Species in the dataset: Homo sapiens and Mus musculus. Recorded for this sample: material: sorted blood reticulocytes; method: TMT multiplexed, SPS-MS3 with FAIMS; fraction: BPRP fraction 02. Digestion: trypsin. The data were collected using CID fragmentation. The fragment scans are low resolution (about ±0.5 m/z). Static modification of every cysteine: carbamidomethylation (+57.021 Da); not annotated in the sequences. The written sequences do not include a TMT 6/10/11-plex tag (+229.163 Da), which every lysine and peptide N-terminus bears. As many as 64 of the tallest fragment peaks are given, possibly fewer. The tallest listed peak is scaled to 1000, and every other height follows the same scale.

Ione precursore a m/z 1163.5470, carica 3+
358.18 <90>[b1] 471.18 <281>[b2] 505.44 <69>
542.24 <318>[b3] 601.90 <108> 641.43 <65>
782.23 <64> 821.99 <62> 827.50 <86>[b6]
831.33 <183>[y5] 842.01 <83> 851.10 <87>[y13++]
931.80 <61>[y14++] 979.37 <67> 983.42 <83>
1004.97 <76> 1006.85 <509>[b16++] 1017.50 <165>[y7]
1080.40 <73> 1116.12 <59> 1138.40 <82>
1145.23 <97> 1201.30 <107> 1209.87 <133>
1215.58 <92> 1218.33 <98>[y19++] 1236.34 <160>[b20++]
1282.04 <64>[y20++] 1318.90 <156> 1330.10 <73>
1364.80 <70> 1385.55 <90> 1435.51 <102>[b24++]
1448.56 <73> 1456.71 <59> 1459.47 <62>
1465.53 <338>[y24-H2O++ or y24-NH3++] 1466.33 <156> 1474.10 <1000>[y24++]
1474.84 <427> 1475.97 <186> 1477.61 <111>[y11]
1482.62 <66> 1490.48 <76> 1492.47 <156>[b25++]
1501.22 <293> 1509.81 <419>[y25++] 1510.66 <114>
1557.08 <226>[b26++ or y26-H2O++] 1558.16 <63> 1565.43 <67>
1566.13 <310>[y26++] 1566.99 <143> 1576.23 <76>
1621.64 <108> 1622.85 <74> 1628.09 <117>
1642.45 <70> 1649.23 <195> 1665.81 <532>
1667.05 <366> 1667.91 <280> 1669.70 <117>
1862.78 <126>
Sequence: QLAPGMVQQMQSVCSDCNGEGEVINEK + a sodium ion in place of a proton (+21.982 Da) (site open) - 90%